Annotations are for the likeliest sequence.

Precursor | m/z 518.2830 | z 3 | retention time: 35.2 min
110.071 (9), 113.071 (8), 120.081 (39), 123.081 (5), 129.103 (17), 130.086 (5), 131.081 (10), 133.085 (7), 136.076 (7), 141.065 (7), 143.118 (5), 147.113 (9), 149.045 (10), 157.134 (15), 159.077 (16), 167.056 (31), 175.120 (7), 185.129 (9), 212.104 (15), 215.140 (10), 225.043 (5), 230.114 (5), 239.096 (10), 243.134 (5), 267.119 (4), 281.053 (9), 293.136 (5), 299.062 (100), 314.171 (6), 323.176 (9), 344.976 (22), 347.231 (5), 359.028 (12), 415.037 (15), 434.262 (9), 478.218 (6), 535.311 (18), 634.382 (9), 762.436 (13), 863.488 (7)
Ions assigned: imm. F = 120.081, y(1)-H2O = 129.103, y(1)-NH3 = 130.086, a(2) = 131.081, b(2)-H2O = 141.065, y(1) = 147.113, b(2) = 159.077, b(3)-H2O = 212.104, b(3) = 230.114, int. ALE = 314.171, y(3) = 347.231, y(4) = 434.262, y(5) = 535.311, y(6) = 634.382, y(8) = 762.436, y(9) = 863.488
Assignment: GTALEAFTGAVTSSLK
Est. probability: 99%
Runners-up: none
Modifications: none | Formula: C68H113N17O24 | Monoisotopic mass: 1551.8144 Da | Error: +8.2 ppm | Matched intensity: 37% | From protein: HU, DNA-binding transcriptional regulator, beta subunit (hupB, A0A0K2G735) | Location: 22-37 | Species: Nitrospira moscoviensis | Order not shown by the fragments: G1-T2, L4-F7, G9-A10, S14-L15

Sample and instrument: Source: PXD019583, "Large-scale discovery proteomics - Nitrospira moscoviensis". The analysed material came from Nitrospira moscoviensis. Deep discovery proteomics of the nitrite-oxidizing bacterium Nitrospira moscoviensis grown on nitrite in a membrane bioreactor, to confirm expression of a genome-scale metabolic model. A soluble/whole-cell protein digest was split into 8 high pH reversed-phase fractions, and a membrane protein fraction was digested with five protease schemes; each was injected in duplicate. For digestion, trypsin was used. Mass spectrometer used: Q Exactive.